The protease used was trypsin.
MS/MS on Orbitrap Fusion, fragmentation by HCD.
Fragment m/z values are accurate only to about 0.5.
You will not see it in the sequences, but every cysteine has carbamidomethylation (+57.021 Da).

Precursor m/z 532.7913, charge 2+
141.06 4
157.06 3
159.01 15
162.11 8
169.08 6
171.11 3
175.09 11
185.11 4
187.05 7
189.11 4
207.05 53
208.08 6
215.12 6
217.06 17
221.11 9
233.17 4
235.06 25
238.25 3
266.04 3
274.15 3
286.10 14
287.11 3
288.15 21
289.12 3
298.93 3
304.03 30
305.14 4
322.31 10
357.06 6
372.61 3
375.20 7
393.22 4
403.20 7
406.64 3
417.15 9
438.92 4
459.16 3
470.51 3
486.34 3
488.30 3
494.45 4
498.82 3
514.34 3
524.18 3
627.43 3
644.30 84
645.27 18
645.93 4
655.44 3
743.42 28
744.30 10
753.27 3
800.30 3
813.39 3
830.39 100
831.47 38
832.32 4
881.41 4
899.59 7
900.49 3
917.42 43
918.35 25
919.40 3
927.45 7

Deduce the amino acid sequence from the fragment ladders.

The precursor at m/z 532.7913 with charge 2+ has a neutral mass of 1063.568 Da.

y ladder from the C-terminus, baseline water + proton = 19.018:
y1 175.09: +156.07 = R
y2 288.15: +113.06 = L/I
y3 417.15: +129.00 = E
y5 644.30: +227.15 = a mass that would fit A + R, or K/Q + V, or L/I + N
y6 743.42: +99.12 = V
y7 830.39: +86.97 = S
y8 917.42: +87.03 = S
Step from the last y ion to MH+: 147.16 = F

So far the sequence reads FSSV<gap 227.15>ELR, with masses in place of the unread parts. Read L as L or I.

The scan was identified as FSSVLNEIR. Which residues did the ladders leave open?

227.15 Da is LN, whose residues add up to 227.127.
Peptide mass: 1063.566 Da (calculated).

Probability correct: 99%
Ion assignments: 175.09 y1; 288.15 y2; 417.15 y3; 644.30 y5; 743.42 y6; 830.39 y7; 917.42 y8; 235.06 b2; 157.06 y1-H2O; 813.39 y7-NH3; 217.06 b2-H2O; 304.03 b3-H2O; 403.20 b4-H2O; 207.05 a2; 645.27 y5 isotope; 744.30 y6 isotope; 831.47 y7 isotope; 918.35 y8 isotope